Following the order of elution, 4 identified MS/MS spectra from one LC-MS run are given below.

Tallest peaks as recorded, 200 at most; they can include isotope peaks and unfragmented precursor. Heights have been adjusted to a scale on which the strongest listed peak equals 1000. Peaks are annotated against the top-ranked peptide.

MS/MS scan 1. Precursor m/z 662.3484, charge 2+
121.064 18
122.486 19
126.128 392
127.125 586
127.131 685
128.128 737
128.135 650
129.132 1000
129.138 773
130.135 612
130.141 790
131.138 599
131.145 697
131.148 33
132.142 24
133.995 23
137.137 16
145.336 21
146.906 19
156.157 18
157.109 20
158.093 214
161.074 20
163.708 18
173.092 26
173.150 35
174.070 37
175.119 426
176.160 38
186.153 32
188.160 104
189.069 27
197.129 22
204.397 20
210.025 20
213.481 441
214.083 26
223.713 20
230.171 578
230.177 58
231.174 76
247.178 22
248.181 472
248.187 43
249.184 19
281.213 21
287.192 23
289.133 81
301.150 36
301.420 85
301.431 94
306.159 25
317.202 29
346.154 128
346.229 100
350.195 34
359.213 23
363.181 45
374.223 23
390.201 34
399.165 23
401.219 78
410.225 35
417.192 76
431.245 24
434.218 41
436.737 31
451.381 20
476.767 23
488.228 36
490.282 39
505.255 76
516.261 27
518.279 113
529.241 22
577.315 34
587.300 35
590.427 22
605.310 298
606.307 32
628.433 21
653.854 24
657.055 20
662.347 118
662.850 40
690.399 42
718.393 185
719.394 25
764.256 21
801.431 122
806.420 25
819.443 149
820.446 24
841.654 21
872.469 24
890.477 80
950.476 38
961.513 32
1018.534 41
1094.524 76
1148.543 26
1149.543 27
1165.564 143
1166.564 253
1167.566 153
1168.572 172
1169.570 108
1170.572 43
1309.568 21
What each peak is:
reporter	129.13
reporter	130.14
reporter	129.14
reporter	128.13
reporter	131.15
reporter	127.13
reporter	128.14
reporter	130.14
reporter	131.14
reporter	127.13
intact tag	230.17
y1	175.12
reporter	126.13
b5	605.31
y1-NH3	158.09
b6	718.39
b7	819.44
y3-NH3	346.15
b7-H2O	801.43
precursor²⁺	662.35
b4	518.28
a2	346.23
y2-NH3	289.13
b8	890.48
y5	505.26
intact tag isotope	231.17
y4-NH3	417.19
y3	363.18
a6	690.40
y4	434.22
b10	1018.53
precursor²⁺ isotope	662.85
a4	490.28
y10	950.48
int(TAAG)	301.15
y5-NH3	488.23
b5-H2O	587.30
a5	577.32
reporter	131.15
b9	961.51
b6 isotope	719.39
y8	806.42
y2	306.16
reporter isotope	132.14
b3	431.25
b7 isotope	820.45
b8-H2O	872.47
b2	374.22
b1	287.19
y1-H2O	157.11
Proposed sequence: [TMT6plex]-GSGSSITAAGMR (confidence 0.99)
Molecular formula: C50[13C]4H95N16[15N]O19S | Bond coverage: 11 of 11 | Precursor neutral mass: 1322.682 Da | Stretches of unproven order: none

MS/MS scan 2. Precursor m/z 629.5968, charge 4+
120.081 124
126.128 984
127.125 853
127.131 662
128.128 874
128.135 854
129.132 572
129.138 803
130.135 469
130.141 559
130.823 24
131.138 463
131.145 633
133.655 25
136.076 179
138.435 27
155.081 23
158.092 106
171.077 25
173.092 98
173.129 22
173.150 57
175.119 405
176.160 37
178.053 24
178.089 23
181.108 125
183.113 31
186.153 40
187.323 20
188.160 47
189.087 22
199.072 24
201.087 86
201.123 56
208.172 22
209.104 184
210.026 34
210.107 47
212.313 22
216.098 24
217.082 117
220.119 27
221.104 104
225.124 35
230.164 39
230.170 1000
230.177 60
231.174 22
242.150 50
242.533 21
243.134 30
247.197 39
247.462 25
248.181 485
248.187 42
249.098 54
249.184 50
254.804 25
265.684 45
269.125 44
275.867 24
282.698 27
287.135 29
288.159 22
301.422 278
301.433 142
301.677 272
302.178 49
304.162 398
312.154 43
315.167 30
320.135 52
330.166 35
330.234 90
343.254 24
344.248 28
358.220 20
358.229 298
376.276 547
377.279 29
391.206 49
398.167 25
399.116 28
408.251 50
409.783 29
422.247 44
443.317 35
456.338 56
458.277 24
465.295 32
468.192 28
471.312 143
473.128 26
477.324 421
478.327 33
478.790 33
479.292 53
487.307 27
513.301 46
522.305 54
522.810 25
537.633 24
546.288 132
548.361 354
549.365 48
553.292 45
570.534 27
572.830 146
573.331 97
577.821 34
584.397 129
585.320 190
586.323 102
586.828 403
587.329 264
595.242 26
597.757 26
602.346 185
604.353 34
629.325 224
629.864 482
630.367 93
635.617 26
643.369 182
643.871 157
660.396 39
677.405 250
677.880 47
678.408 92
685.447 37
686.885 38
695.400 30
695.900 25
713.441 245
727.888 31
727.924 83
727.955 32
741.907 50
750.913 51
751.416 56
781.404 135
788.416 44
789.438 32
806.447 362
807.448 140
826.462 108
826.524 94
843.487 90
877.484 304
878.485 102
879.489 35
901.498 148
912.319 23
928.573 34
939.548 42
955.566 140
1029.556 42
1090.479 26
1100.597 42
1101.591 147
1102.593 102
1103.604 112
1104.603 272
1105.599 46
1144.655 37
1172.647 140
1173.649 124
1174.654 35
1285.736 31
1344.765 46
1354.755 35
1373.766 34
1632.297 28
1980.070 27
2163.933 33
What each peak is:
intact tag	230.17
reporter	126.13
reporter	128.13
reporter	128.14
reporter	127.13
reporter	129.14
reporter	127.13
reporter	131.15
reporter	129.13
reporter	130.14
y1	376.28
reporter	130.14
reporter	131.14
y2	477.32
b8²⁺	586.83
y5	806.45
y3	548.36
y6	877.48
b3²⁺	301.68
b8²⁺ isotope	587.33
y4	677.41
b3-NH3	585.32
b3	602.35
b9²⁺	643.37
b9²⁺ isotope	643.87
y5 isotope	807.45
b8	1172.65
b8 isotope	1173.65
b5-NH3	826.46
y6 isotope	878.49
b3-NH3 isotope	586.32
y4 isotope	678.41
b5	843.49
b11²⁺ isotope	751.42
b7²⁺	522.31
b6²⁺ isotope	479.29
b11²⁺	750.91
b11-H2O²⁺	741.91
b3²⁺ isotope	302.18
y3 isotope	549.37
b10-H2O²⁺	677.88
b7-H2O²⁺	513.30
b5²⁺	422.25
int(TDL-H2O)	312.15
b6-NH3	939.55
b10²⁺	686.89
a8	1144.66
b10-H2O	1354.76
b8 2nd isotope	1174.65
y6 2nd isotope	879.49
int(TDL)	330.17
b8-H2O²⁺	577.82
b6²⁺	478.79
y2 isotope	478.33
b9	1285.74
y1 isotope	377.28
b7²⁺ isotope	522.81
intact tag isotope	231.17
b4²⁺	358.22
Proposed sequence: [TMT6plex]-RTDLQLSELSQHAEEATK[TMT6plex] at M+1 (confidence 0.99)
Molecular formula: C101[13C]8H182N28[15N]2O37 | Bond coverage: 15 of 17 | Precursor neutral mass: 2514.358 Da (M+1 peak) | Stretches of unproven order: R1-D3

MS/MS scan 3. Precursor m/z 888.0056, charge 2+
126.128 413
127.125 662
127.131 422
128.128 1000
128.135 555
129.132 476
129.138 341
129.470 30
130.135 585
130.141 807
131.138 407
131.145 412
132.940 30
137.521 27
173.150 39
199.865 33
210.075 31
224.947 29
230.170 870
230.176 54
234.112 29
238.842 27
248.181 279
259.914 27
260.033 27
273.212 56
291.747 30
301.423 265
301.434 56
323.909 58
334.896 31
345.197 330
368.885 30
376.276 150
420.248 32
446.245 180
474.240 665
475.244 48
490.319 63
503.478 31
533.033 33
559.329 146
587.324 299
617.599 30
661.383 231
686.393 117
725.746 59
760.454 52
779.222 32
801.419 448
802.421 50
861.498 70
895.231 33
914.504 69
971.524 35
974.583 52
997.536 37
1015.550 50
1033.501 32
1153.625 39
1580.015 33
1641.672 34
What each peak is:
reporter	128.13
intact tag	230.17
reporter	130.14
b2	474.24
reporter	127.13
reporter	130.14
reporter	128.14
reporter	129.13
b5	801.42
reporter	127.13
reporter	126.13
reporter	131.15
reporter	131.14
reporter	129.14
b1	345.20
b3	587.32
y4	661.38
a2	446.25
y1	376.28
a3	559.33
b4	686.39
y6	861.50
b6	914.50
y2	490.32
y7	974.58
y5	760.45
b5 isotope	802.42
b7	1015.55
b2 isotope	475.24
b9-H2O	1153.63
b7-H2O	997.54
Proposed sequence: [TMT6plex]-DQ[Deamidated]IVDLTVGNNK[TMT6plex] (confidence 0.99)
Molecular formula: C71[13C]8H133N17[15N]2O26 | Bond coverage: 10 of 11 | Precursor neutral mass: 1773.997 Da | Stretches of unproven order: G9-N10

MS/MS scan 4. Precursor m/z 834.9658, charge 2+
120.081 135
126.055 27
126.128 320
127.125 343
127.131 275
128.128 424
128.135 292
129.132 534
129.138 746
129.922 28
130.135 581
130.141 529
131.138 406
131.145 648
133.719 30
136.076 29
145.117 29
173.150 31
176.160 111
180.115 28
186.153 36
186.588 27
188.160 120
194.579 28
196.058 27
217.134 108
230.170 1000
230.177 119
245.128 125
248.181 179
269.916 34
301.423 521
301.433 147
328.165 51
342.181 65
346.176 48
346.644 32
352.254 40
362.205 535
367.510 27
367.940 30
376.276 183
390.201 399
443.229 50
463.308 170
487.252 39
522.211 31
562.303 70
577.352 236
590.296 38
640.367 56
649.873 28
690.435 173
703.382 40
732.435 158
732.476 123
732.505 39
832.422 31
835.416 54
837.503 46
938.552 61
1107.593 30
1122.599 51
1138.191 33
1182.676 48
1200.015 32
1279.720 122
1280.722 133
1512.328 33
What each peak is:
intact tag	230.17
reporter	129.14
reporter	131.15
reporter	130.14
a1	362.21
reporter	129.13
reporter	130.14
reporter	128.13
reporter	131.14
b1	390.20
reporter	127.13
reporter	126.13
reporter	128.14
reporter	127.13
y3	577.35
y1	376.28
y4	690.44
y2	463.31
imm. F	120.08
y9 isotope	1280.72
y9	1279.72
int(PPF)	342.18
y6	938.55
y9²⁺	640.37
int(PFT-H2O)	328.17
int(PPFT)	443.23
int(PFT)	346.18
y8	1182.68
y5	837.50
int(PPFTFL)	703.38
b2	487.25
int(PPFTF)	590.30
b5	832.42
Proposed sequence: [TMT6plex]-C[Carbamidomethyl]PPFTFLNSK[TMT6plex] (confidence 0.99)
Molecular formula: C72[13C]8H123N15[15N]2O19S | Bond coverage: 8 of 9 | Precursor neutral mass: 1667.917 Da | Stretches of unproven order: P3-F4

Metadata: This sample is of Mus musculus origin. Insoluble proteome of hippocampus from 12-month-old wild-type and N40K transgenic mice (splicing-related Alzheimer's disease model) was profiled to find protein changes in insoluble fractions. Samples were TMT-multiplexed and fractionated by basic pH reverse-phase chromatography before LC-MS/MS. Sample conditions: run type: fraction series; material: hippocampus; time: 12 months of age; extract: RIPA-insoluble fraction (8 M urea, 2% SDS); tmt mix: wild type and N40K transgenic; fraction: 35. Digestion of the proteins employed trypsin. Instrument: Q Exactive HF; fragmentation: HCD.